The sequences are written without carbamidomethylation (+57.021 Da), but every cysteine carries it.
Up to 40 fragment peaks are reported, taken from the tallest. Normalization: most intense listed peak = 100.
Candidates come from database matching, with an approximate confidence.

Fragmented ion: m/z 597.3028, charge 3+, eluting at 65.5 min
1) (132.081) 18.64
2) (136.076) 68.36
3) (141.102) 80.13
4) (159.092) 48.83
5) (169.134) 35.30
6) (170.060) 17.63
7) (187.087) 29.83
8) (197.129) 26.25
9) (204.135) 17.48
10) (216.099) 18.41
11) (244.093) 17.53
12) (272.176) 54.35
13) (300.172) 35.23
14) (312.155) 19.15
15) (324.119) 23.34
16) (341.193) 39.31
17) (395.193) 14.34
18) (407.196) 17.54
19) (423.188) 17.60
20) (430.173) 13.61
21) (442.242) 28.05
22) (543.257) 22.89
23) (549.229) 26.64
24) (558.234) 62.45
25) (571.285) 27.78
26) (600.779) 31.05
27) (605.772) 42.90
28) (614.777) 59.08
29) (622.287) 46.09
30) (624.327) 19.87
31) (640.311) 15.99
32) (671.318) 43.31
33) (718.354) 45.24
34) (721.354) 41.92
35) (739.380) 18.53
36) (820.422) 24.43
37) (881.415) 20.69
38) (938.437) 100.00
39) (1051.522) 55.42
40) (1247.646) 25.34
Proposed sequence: LWQDPVLGYFETHGK (almost certain)
Chemical formula: C85H120N20O23; Calculated mass: 1788.8835 Da; Mass error: +1.7 ppm; Cleavages seen: 11 of 14; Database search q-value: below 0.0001; Order taken from the database: L1-W2, Q3-D4, G14-K15
Annotation: immonium Y 136.076, immonium W 159.092, int(PV-CO) 169.134, int(PV) 197.129, y_2 204.135, int(QD-CO) 216.099, int(QD) 244.093, a_2 272.176, b_2 300.172, int(DPV) 312.155, y_3 341.193, int(WQD) 430.173, y_4 442.242, b_4 543.257, y_5 571.285, y_11++ 624.327, b_5 640.311, y_6 718.354, b_6 739.380, y_7 881.415, y_8 938.437, y_9 1051.522, y_11 1247.646
Probable second peptide in the scan: M[Oxidation]MHTRPEESLLVQVVSQMEK (4+, m/z 597.80): y_3 407.196, y_5 622.287, y_6 721.354, y_7 820.422

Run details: The runs appear to be proteomic (1 µg total) injections of what may be sand samples, possibly extracted with acetic acid. They fall into two groups (e1 and e2) with three runs each. The peptides come from proteins digested with trypsin. MS2 fragmentation method: HCD.